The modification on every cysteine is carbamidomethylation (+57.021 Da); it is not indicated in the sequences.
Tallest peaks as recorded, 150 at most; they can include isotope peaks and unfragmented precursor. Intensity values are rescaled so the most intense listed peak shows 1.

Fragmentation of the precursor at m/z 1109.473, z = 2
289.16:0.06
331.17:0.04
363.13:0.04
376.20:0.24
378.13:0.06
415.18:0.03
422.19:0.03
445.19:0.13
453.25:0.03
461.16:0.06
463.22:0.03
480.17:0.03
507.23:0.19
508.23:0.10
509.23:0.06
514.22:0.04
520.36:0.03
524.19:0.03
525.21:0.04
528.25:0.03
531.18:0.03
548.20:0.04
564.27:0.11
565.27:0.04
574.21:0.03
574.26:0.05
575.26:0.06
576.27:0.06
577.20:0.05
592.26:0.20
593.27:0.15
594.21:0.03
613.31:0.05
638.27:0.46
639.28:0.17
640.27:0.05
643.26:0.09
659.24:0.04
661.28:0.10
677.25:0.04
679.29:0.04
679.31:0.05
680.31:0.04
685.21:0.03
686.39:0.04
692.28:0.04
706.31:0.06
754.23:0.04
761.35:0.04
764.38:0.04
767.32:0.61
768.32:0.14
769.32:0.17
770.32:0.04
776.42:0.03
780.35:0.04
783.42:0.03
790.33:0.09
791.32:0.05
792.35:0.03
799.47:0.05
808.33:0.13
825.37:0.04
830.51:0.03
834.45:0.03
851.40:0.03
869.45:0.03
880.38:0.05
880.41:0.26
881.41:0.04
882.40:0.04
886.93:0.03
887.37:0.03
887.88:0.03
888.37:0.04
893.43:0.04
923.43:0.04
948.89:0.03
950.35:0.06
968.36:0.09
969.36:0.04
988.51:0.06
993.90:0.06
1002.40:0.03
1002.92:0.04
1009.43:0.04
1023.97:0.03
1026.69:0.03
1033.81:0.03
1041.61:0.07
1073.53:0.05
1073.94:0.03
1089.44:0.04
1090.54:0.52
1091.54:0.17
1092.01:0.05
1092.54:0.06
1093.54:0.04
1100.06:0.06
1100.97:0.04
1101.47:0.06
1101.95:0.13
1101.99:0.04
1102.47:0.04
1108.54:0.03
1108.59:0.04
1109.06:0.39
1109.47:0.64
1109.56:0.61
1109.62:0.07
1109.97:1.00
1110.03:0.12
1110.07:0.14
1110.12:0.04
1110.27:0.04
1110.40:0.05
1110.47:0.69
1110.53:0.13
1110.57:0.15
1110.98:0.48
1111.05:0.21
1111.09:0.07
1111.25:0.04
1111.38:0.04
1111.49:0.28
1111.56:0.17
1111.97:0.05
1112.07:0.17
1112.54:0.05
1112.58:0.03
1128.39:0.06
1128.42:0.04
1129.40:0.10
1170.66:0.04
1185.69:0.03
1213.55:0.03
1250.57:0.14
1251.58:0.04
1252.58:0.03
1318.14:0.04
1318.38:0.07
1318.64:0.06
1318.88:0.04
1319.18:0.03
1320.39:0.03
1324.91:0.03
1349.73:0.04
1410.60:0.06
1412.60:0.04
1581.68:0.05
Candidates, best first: not identified
Observed mass: 2216.931 Da

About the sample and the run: The analysed material came from Adineta vaga. Recorded for this sample: material: whole animal soluble protein extract. Proteins were subjected to digestion with trypsin. The mass spectrometer was timsTOF Pro.